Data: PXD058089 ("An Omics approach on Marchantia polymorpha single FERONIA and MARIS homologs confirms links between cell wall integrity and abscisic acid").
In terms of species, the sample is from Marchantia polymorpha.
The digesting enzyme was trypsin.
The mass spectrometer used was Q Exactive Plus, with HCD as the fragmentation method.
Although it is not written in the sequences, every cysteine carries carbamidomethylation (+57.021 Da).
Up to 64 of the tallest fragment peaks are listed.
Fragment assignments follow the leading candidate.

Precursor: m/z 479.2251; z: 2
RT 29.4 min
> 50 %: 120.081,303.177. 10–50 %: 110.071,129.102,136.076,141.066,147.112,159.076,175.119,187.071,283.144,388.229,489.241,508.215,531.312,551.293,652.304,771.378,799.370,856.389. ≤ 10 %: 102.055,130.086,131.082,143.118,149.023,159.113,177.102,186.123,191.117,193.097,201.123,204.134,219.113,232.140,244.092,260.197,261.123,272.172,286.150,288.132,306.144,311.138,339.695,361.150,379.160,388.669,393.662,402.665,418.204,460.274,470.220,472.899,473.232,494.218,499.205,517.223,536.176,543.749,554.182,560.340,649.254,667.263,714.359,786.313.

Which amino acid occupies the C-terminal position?
Residue: arginine (R).

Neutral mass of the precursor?
The calculation (m/z − 1.00728) × 2 returns 956.436 Da.

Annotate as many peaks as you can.
120.081 [immonium F]; 131.082 [a2]; 136.076 [immonium Y]; 141.066 [b2-18]; 159.076 [b2]; 175.119 [y1]; 187.071 [internal AD]; 244.092 [internal DQ]; 283.144 [internal FY-28]; 286.150 [y2-17]; 288.132 [b3-18]; 303.177 [y2]; 306.144 [b3]; 311.138 [internal FY]; 418.204 [y3]; 470.220 [precursor-18(2+)]; 489.241 [y4]; 652.304 [y5]; 799.370 [y6]; 856.389 [y7]

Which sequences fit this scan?
TGFYADQR
Reliability: confident

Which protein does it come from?
PUA domain-containing protein (AXG93_1409s1060, A0A176WIG0), residues 284 to 291.

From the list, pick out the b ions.
b2 and b3.

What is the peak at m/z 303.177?
The signal at m/z 303.177 is annotated y2: the last 2 residues (QR), charge 1+.

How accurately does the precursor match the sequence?
Referenced to the computed m/z of 479.2249, the error is +0.5 ppm.